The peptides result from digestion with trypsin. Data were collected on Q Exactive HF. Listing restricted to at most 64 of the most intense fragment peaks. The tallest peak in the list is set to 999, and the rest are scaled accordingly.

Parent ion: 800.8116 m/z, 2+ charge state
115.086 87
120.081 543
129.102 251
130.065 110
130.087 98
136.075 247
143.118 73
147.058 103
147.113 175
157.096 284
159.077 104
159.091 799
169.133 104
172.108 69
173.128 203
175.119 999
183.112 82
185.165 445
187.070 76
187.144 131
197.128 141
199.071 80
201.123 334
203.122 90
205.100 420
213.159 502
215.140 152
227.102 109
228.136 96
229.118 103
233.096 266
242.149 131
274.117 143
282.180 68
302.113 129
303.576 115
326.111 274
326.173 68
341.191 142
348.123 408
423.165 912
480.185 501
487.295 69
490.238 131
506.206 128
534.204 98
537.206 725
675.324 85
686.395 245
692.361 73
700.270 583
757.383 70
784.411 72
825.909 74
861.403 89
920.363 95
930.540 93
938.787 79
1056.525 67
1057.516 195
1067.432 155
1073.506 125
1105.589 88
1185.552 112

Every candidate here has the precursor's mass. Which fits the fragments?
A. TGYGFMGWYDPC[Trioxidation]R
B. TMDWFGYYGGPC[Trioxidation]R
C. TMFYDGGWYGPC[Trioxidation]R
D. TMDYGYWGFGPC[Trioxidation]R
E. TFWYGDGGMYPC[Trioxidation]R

TMDWFGYYGGPC[Trioxidation]R, choice B.

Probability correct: 90%
Fragment matches: 120.081 -> imm. F; 136.075 -> imm. Y; 159.091 -> imm. W; 175.119 -> y1; 205.100 -> a2; 233.096 -> b2; 274.117 -> DW-28 internal; 302.113 -> DW internal; 326.111 -> y2; 348.123 -> b3; 423.165 -> y3; 480.185 -> y4; 506.206 -> a4; 534.204 -> b4; 537.206 -> y5; 700.270 -> y6; 920.363 -> y8; 1067.432 -> y9